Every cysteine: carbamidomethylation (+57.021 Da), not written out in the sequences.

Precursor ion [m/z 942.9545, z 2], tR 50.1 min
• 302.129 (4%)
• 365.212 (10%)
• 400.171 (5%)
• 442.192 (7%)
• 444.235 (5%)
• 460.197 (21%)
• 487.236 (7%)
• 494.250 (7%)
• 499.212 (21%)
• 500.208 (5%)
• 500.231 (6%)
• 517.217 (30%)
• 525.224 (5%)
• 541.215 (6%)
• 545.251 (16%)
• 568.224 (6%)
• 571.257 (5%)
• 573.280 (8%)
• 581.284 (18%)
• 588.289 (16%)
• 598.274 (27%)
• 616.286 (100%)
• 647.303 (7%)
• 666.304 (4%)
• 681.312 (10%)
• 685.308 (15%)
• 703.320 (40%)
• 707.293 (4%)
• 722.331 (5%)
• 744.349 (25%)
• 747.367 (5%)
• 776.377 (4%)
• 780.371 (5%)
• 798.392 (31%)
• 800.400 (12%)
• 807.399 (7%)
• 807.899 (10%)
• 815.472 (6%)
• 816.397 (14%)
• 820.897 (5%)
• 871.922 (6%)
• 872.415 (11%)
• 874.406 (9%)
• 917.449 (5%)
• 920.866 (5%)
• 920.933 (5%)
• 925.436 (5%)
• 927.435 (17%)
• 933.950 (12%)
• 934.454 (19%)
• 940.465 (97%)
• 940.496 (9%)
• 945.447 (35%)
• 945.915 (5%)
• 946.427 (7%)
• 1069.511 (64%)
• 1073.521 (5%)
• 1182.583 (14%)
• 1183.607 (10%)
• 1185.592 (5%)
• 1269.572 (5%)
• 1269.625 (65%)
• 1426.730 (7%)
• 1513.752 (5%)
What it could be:
- AAETSGVSLEPVYSEAFK (0.99)
Intensity explained: 76% | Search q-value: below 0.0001 | Measured neutral mass: 1883.894 Da | Stretches of unproven order: T4-S5, P11-V12, A16-K18
Fragment assignments: 302.129 (internal AET), 365.212 (y3), 442.192 (b5-H2O), 460.197 (b5), 494.250 (y4), 499.212 (b6-H2O), 517.217 (b6), 581.284 (y5), 588.289 (a7), 598.274 (b7-H2O), 616.286 (b7), 685.308 (b8-H2O), 703.320 (b8), 744.349 (y6), 798.392 (b9-H2O), 807.399 (y15++), 807.899 (y15++ isotope), 816.397 (b9), 871.922 (y16++), 917.449 (a10), 927.435 (b10-H2O), 933.950 (p-H2O++), 934.454 (p-NH3++), 940.465 (y8), 945.447 (b10), 1069.511 (y9), 1182.583 (y10), 1269.625 (y11)

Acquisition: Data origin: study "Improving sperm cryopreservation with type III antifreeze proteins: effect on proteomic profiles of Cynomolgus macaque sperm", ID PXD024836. Conditions of this sample: organism: Macaca fascicularis; material: sperm. Proteins were proteolysed with trypsin. The spectra were recorded on timsTOF Pro.